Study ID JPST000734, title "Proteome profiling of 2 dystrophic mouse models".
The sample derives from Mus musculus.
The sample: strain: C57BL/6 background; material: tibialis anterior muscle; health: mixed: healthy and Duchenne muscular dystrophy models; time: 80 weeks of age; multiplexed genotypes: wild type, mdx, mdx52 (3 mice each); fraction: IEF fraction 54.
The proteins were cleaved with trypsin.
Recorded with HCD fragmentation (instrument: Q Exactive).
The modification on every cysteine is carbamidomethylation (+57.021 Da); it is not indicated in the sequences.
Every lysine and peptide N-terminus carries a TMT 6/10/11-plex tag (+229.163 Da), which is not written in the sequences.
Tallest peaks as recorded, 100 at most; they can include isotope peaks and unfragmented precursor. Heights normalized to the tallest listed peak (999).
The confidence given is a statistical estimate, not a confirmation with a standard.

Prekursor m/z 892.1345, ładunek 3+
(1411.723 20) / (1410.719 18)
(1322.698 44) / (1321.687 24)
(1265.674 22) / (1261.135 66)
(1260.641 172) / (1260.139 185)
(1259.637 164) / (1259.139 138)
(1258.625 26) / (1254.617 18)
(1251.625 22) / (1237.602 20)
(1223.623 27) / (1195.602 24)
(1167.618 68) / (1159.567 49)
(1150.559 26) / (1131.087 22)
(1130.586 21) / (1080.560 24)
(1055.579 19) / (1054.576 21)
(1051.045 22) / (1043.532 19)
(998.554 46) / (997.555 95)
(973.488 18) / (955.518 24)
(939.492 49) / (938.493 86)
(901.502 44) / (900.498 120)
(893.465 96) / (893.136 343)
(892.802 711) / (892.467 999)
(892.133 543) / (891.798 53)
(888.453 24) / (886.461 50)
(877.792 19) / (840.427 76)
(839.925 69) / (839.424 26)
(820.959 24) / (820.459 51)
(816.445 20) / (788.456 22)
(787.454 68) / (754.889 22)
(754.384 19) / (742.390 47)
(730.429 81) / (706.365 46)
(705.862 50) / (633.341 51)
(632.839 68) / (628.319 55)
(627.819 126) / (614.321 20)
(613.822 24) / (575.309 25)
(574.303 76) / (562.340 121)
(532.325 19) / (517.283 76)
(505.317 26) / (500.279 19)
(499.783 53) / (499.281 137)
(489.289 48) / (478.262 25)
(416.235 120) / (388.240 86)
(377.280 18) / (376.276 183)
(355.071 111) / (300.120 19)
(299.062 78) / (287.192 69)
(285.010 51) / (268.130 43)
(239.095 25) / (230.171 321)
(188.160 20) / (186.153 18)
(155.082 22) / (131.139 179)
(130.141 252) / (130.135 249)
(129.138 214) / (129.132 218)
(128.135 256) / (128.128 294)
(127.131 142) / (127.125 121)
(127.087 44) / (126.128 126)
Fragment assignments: 376.276 y(1) +K | 505.317 y(2) +E | 562.340 y(3) +G | 730.429 y(5) +PA | 787.454 y(6) +G | 900.498 y(7) +P[+15.9949] | 997.555 y(8) +P | 499.281 y(8)++ | 1054.576 y(9) +G | 1167.618 y(10) +P[+15.9949] | 632.839 y(11)++ +P | 1321.687 y(12) +G | 938.493 y(17)++ | 1051.045 y(20)++ +PAG | 287.192 b(1) +G | 416.235 b(2) +E | 517.283 b(3) +T | 574.303 b(4) +G | 742.390 b(6) +PA | 955.518 b(8) +GR | 478.262 b(8)++ | 1254.617 b(11) +P[+15.9949]GE | 627.819 b(11)++ | 1410.719 b(13) +VG | 705.862 b(13)++ | 754.384 b(14)++ +P | 839.424 b(16)++ +P[+15.9949]G | 1237.602 b(11)-NH3 | 388.240 a(2) | 489.289 a(3) | 886.461 precursor-NH3+++ | 892.133 precursor+++ | 127.087 internal GP-CO | 155.082 internal GP | 268.130 internal GPP[+15.9949] | 300.120 internal P[+15.9949]GE | 230.171 cleaved tag | 126.128 tag reporter | 127.125 tag reporter | 127.131 tag reporter | 128.128 tag reporter | 128.135 tag reporter | 129.132 tag reporter | 129.138 tag reporter | 130.135 tag reporter | 130.141 tag reporter | 131.139 tag reporter | 377.280 y(1) isotope | 499.783 y(8)++ isotope | 575.309 b(4) isotope | 628.319 b(11)++ isotope | 633.341 y(11)++ isotope | 706.365 b(13)++ isotope | 754.889 b(14)++ isotope | 788.456 y(6) isotope | 892.467 precursor+++ isotope | 892.802 precursor+++ 2nd isotope | 893.136 precursor+++ 3rd isotope | 901.502 y(7) isotope | 998.554 y(8) isotope | 1055.579 y(9) isotope | 1411.723 b(13) isotope
Candidates: {"GETGPAGRP[+15.9949]GEVGPP[+15.9949]GPP[+15.9949]GPAGEK": "medium"}